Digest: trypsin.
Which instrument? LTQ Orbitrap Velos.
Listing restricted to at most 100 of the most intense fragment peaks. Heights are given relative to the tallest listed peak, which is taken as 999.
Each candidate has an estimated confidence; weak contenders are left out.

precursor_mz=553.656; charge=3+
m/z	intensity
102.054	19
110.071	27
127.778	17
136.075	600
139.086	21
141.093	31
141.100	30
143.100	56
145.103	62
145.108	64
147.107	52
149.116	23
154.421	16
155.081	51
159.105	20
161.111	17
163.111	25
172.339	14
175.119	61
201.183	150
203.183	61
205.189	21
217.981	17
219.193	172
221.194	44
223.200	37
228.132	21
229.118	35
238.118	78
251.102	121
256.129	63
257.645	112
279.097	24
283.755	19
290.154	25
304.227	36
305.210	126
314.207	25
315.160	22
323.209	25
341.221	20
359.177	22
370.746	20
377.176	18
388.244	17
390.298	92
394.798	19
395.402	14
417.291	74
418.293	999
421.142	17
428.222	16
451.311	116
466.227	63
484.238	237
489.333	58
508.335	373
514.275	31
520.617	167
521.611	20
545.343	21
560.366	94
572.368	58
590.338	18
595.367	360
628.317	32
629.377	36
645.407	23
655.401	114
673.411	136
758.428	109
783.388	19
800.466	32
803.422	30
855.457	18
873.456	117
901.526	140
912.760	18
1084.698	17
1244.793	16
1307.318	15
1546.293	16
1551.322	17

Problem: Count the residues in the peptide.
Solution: The peptide has 10 residues.

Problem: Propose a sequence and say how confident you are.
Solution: [iTRAQ8plex]-LPGTIDYSGK[iTRAQ8plex]
Confidence in the match: 99%

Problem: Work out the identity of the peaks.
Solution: 418.29 = b1, 136.08 = imm(Y), 508.34 = y2, 595.37 = y3, 484.24 = int(PGTID), 901.53 = b6, 673.41 = b4, 305.21 = whole tag, 251.10 = int(YS), 873.46 = y5, 451.31 = y1, 655.40 = b4-18, 758.43 = y4, 390.30 = a1, 238.12 = int(PGT-18), 256.13 = int(PGT), 572.37 = b3, 155.08 = int(PG), 229.12 = int(ID), 279.10 = int(DY), 428.22 = y5-18(2+)

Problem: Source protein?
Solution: Fucoxanthin-chlorophyll a-c binding protein C, chloroplastic (FCPC, Q08586), residues 90 to 99 (other genes whose proteins hold it: 4).